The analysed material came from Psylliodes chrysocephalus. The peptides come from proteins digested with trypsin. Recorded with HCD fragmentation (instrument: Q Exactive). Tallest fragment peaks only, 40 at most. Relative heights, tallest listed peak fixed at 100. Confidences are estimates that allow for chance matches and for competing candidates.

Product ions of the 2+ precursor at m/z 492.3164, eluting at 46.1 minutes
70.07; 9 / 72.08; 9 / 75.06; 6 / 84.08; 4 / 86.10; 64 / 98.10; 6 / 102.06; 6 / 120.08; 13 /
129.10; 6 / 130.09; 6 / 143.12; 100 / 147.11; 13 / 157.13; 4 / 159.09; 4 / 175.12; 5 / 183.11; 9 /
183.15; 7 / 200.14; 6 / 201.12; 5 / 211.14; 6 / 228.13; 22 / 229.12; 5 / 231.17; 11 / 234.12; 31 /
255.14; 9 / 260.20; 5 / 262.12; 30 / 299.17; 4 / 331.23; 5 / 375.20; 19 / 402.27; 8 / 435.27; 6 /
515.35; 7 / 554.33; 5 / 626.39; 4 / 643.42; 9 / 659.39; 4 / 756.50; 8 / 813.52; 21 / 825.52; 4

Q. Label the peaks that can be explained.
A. 84.08 (K-17 immonium); 86.10 (L/I immonium); 129.10 (y(1)-18); 130.09 (y(1)-17); 143.12 (a(1)); 147.11 (y(1)); 200.14 (a(2)); 228.13 (b(2)); 260.20 (y(2)); 299.17 (internal GLQ); 331.23 (y(3)); 402.27 (y(4)); 515.35 (y(5)); 626.39 (y(6)-17); 643.42 (y(6)); 756.50 (y(7)); 813.52 (y(8))

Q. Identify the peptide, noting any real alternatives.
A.
  (cam)-IGLQIAAIK: 85%

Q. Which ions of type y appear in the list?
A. y1, y2, y3, y4, y5, y6, y7 and y8.

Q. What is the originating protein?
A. Heat shock protein 60 (PSYICH_LOCUS5793, A0A9P0CME0), residues 293 to 301.

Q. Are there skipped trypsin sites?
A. No missed sites.